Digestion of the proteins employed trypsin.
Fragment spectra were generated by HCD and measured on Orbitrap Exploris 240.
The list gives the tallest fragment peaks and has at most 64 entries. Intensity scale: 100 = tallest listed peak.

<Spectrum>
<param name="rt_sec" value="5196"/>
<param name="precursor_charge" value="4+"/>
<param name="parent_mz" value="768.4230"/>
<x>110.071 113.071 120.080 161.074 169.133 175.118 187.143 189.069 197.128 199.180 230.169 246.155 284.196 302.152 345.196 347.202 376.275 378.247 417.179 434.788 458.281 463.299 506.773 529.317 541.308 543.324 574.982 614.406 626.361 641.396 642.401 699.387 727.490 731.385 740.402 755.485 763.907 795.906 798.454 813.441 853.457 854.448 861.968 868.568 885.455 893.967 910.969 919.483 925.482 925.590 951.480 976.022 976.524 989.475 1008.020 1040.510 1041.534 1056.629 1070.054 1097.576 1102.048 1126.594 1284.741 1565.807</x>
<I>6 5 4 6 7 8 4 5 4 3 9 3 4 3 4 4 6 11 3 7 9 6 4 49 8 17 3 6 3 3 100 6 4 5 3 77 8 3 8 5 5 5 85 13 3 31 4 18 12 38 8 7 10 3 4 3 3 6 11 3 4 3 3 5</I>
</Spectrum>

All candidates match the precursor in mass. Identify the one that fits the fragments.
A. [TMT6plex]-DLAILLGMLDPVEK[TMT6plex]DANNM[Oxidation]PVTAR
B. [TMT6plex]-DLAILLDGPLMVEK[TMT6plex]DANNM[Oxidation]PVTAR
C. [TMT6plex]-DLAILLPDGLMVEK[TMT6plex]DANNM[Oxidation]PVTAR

[TMT6plex]-DLAILLGMLDPVEK[TMT6plex]DANNM[Oxidation]PVTAR, choice A.

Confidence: near certain, 99%
Assigned peaks:
* 642.401 = b4+
* 861.968 = y14-CH4SO++
* 755.485 = b5+
* 529.317 = b3+
* 925.590 = b7+
* 893.967 = y14++
* 919.483 = y15-CH4SO++
* 543.324 = y5+
* 868.568 = b6+
* 925.482 = y9-CH4SO+
* 1070.054 = y18-CH4SO++
* 976.524 = y16-CH4SO++ 13C
* 230.169 = cleaved tag
* 458.281 = b2+
* 798.454 = internal-PVEK[TMT6plex]D
* 763.907 = y12-CH4SO++
* 175.118 = y1+
* 951.480 = y15++
* 976.022 = y16-CH4SO++
* 169.133 = internal-PV-CO
* 614.406 = a4+
* 161.074 = internal-GM-CO
* 1056.629 = b8+
* 699.387 = y11-CH4SO++
* 189.069 = internal-GM
* 854.448 = y8-CH4SO+
* 731.385 = y11++
* 1008.020 = y16++
* 284.196 = internal-LLG
* 345.196 = b1+
* 1102.048 = y18++
* 197.128 = internal-PV
* 347.202 = y3+
* 727.490 = a5+
* 1284.741 = b10+
* 740.402 = y7-CH4SO+
* 302.152 = internal-LGM
* 795.906 = y12++
* 1040.510 = y10-CH4SO+
* 246.155 = y2+
* 989.475 = y9+
* 626.361 = y6-CH4SO+
* 885.455 = y14-NH3++
* 417.179 = internal-GMLD